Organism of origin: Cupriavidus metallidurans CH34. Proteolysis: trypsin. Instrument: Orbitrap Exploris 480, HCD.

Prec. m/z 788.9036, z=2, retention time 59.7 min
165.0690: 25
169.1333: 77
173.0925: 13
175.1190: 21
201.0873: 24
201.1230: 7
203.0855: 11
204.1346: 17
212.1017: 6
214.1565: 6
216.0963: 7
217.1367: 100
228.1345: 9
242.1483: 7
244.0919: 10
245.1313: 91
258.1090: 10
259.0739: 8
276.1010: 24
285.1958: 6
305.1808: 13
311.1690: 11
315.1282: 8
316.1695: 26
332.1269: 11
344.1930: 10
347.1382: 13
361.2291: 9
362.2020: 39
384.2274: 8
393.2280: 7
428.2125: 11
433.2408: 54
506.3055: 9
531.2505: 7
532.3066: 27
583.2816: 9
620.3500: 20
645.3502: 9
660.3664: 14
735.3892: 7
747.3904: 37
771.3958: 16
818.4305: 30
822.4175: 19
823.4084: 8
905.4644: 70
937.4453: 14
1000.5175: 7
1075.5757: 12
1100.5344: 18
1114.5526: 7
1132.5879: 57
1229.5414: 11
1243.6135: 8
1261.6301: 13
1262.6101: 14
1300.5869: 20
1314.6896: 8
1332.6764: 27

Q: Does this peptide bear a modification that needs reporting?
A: No reportable modification.

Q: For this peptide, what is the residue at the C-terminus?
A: Lysine (K)

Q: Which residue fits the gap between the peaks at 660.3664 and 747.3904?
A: Subtraction gives 87.0240, which matches the residue mass of serine (S) (87.0320).

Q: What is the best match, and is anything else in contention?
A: LMAEGGLSASQVAGTGK, high

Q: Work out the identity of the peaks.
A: internal AE-28 173.0925, internal AE 201.0873, internal LS 201.1230, internal MA 203.0855, y2 204.1346, internal SQ 216.0963, a2 217.1367, internal QV 228.1345, internal EGG 244.0919, b2 245.1313, internal AEG 258.1090, y3 305.1808, internal AEGG 315.1282, b3 316.1695, internal MAE 332.1269, y4-18 344.1930, y4 362.2020, y5 433.2408, y6 532.3066, y7 660.3664, y8 747.3904, y9 818.4305, y10 905.4644, y12 1075.5757, y13 1132.5879, y14-18 1243.6135, y14 1261.6301, y15 1332.6764